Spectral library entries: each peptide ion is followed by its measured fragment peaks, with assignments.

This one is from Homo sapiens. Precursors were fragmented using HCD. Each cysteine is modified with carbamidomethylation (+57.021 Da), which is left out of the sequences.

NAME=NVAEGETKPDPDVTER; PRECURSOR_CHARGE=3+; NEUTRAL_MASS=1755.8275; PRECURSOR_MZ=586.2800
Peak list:
104.448(3)
110.072(4)
113.850(3)
118.368(3)
120.966(3)
127.087(6)
129.102(40)
136.076(3)
141.102(12)
147.113(3)
162.691(3)
169.097(20)
170.381(3)
173.092(4) [internal-AE-CO]
175.119(5) [y1]
186.124(100) [a2]
197.872(3)
197.885(12)
201.087(3) [internal-AE]
214.119(29) [b2]
221.310(3)
230.150(19) [internal-TK]
267.145(3) [b3-H2O]
285.155(4) [b3]
381.141(3)
385.569(3)
504.278(13) [y4]
601.373(3)
672.325(5) [y12++]
683.707(3)
716.356(45) [y6]
736.851(4) [y13++]
737.350(10)
755.781(3)
757.325(3)
772.365(33) [y14++]
852.744(3)
928.436(61) [y8]
972.755(4)
1056.532(3) [y9]
1086.118(4)
//
Confidence: 0.99

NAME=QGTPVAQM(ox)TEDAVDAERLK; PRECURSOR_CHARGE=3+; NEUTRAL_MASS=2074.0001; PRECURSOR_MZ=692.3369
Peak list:
101.071(16) [a1]
113.332(15)
123.631(17)
129.101(31) [y1-H2O]
159.077(17) [internal-GT]
169.133(45)
181.608(14)
186.087(37) [b2]
189.548(13)
224.256(16)
232.516(16)
239.741(14)
243.801(17)
263.140(25)
270.108(38) [b3-NH3]
287.133(39) [b3]
415.744(17) [y7++]
465.235(20)
517.842(15)
546.289(16)
554.823(17)
597.290(31)
616.377(63) [y5]
659.333(16)
664.341(24) [b7-H2O]
731.403(93) [y6]
752.339(16)
755.872(17)
764.886(25) [y14-CH4SO++]
779.885(20)
796.881(75) [y14++]
830.477(42) [y7]
846.423(18) [y15++]
862.942(53) [y16-CH4SO++]
894.944(100) [y16++]
901.507(38) [y8]
1016.536(47) [y9]
1017.243(15)
1036.009(16)
1046.936(24)
1113.292(14)
1145.580(20) [y10]
1218.855(20)
1227.606(17)
1246.616(29) [y11]
1251.436(15)
1393.682(18) [y12]
1549.818(15)
//
Confidence: 0.99

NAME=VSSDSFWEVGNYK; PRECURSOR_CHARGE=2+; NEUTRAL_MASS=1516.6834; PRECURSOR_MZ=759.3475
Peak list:
120.081(34) [immonium F]
129.102(19) [y1-H2O]
130.087(11) [y1-NH3]
136.076(20) [immonium Y]
141.102(10)
147.113(19) [y1]
157.061(13) [internal-SS-H2O]
157.097(12) [internal-VG]
159.092(23) [immonium W]
159.113(50) [a2]
169.097(18) [b2-H2O]
172.072(9) [internal-GN]
175.071(14) [internal-SS]
175.119(11)
185.092(9)
187.108(34) [b2]
203.066(21) [internal-SD]
207.113(13) [internal-SF-CO]
211.107(11)
213.087(21)
235.108(9) [internal-SF]
245.076(8)
256.129(15) [b3-H2O]
272.087(42)
282.108(10)
290.094(18)
300.119(20)
310.176(36) [y2]
316.129(15) [internal-WE]
332.123(10)
342.128(14)
359.118(10)
373.221(19)
382.172(8)
389.176(9)
391.162(10)
407.193(11) [y3-NH3]
419.155(12)
424.219(19) [y3]
429.162(18)
446.204(11)
464.213(14) [y4-NH3]
472.287(10)
481.240(100) [y4]
488.177(9)
506.187(9)
580.308(81) [y5]
672.401(13)
673.410(16)
691.342(21) [y6-H2O]
692.335(9)
709.351(53) [y6]
773.451(23)
774.454(33)
878.402(10) [y7-NH3]
886.529(9)
887.536(15)
895.432(83) [y7]
987.578(19)
988.586(42)
1042.505(23) [y8]
1087.652(14)
1129.535(17) [y9]
1331.581(16) [y11]
//
Confidence: 0.99

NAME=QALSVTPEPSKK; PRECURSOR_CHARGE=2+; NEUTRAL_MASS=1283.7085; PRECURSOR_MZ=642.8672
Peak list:
129.103(10) [y1-H2O]
147.114(4) [y1]
155.083(6)
172.110(9) [a2]
181.888(3)
182.094(9) [b2-H2O]
183.077(4) [b2-NH3]
185.094(5) [internal-PS]
194.050(3)
200.105(25) [b2]
201.125(5) [internal-LS]
208.117(3)
245.079(4)
255.022(7)
256.006(6)
262.152(5)
268.166(4)
273.032(5)
274.016(17)
284.012(33)
288.159(7) [internal-SVT]
296.164(7) [b3-NH3]
297.032(19)
298.019(5)
313.188(39) [b3]
315.042(86)
348.518(4)
365.184(19)
382.212(6) [b4-H2O]
383.194(7) [b4-NH3]
400.222(4) [b4]
408.232(5)
409.678(7)
455.979(5)
459.298(43) [y4]
464.156(14)
464.257(9)
471.993(45)
479.979(6)
481.285(5) [b5-H2O]
496.995(19)
497.990(7)
507.973(27)
521.003(7)
539.286(8) [internal-PEPSK]
579.184(53)
583.314(10) [b6-NH3]
624.856(9)
630.321(7)
633.863(100) [prec-H2O++]
685.392(83) [y6]
719.378(6)
786.441(82) [y7]
808.424(8) [b8-H2O]
885.504(32) [y8]
972.548(63) [y9]
1039.791(6)
1085.627(40) [y10]
1156.677(6) [y11]
1284.819(6)
//
Confidence: 0.99